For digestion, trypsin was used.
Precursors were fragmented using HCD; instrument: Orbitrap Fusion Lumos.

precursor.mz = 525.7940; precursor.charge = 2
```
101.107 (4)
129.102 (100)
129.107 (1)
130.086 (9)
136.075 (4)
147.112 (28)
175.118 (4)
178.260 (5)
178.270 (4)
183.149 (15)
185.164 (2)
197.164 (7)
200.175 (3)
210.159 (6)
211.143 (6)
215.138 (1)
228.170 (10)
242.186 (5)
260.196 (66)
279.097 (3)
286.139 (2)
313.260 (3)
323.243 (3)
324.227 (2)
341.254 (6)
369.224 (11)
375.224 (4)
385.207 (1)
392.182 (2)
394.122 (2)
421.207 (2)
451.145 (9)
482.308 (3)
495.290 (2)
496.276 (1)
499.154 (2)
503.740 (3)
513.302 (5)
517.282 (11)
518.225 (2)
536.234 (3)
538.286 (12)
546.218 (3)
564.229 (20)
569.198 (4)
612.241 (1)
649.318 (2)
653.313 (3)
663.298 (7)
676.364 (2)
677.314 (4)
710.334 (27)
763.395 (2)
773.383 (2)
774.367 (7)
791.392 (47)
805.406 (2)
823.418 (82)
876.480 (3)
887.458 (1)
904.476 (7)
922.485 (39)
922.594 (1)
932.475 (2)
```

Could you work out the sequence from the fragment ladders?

Neutral precursor mass: 1049.573 Da, from m/z 525.7940 at charge 2+.

The y series goes from the C-terminus, and its starting value is water plus a proton (19.018):
y1 147.112: +128.094 = K
y2 260.196: +113.084 = L/I
y3 375.224: +115.028 = D
y4 538.286: +163.062 = Y
y5 653.313: +115.027 = D
y6 710.334: +57.021 = G
y7 823.418: +113.084 = L/I
y8 922.485: +99.067 = V
From the last y ion to the intact peptide (MH+): 128.10 = K

Reading the b ions from the N-terminus, with a proton (1.007) as the start:
b2 228.170: +227.163 = a gap that fits K + V (order open)
b3 341.254: +113.084 = L/I
b5 513.302: +172.048 = a gap that fits D + G (order open)
b6 676.364: +163.062 = Y
b7 791.392: +115.028 = D
b8 904.476: +113.084 = L/I
The whole peptide (MH+ - H2O) lies 128.09 above the last b ion, matching K

Result: KVLGDYDIK, 1049.576 Da (calculated). These steps cannot tell L from I.

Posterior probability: 0.99
Identified fragments:
101.107  a(1)
129.102  y(1)-H2O
130.086  y(1)-NH3
136.075  imm(Y)
147.112  y(1)
200.175  a(2)
210.159  b(2)-H2O
211.143  b(2)-NH3
228.170  b(2)
242.186  y(2)-H2O
260.196  y(2)
279.097  int DY
286.139  int LGD
313.260  a(3)
323.243  b(3)-H2O
324.227  b(3)-NH3
341.254  b(3)
375.224  y(3)
385.207  int VLGD
392.182  int YDI
394.122  int DYD
451.145  int GDYD
495.290  b(5)-H2O
496.276  b(5)-NH3
513.302  b(5)
517.282  p-NH3++
538.286  y(4)
653.313  y(5)
676.364  b(6)
710.334  y(6)
763.395  a(7)
773.383  b(7)-H2O
774.367  b(7)-NH3
791.392  b(7)
805.406  y(7)-H2O
823.418  y(7)
876.480  a(8)
904.476  b(8)
922.485  y(8)